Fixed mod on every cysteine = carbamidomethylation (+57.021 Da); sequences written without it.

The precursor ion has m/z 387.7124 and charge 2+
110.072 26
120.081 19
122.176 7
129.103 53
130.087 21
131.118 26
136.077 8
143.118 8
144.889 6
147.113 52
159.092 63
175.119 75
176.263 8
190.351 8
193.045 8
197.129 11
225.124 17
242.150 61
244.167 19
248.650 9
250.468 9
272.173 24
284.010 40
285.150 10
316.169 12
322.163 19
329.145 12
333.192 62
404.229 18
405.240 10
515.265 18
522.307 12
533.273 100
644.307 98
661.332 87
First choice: IQEAWK
Chance of being right: 0.99
Elemental formula: C36H55N9O10 | Calculated monoisotopic mass: 773.4072 Da | Cleavages seen: 5 of 5 | Precursor neutral mass: 773.410 Da | Stretches of unproven order: none
What each peak is: {"129.10": "y_1-H2O", "130.09": "y_1-NH3", "147.11": "y_1", "159.09": "imm. W", "225.12": "b_2-NH3", "242.15": "b_2", "316.17": "y_2-NH3", "322.16": "y_5-H2O++", "329.15": "internal-QEA", "333.19": "y_2", "404.23": "y_3", "515.27": "y_4-H2O", "533.27": "y_4", "644.31": "y_5-NH3", "661.33": "y_5"}

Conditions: Derived from Homo sapiens. The sample was digested using trypsin. Ions fragmented via HCD.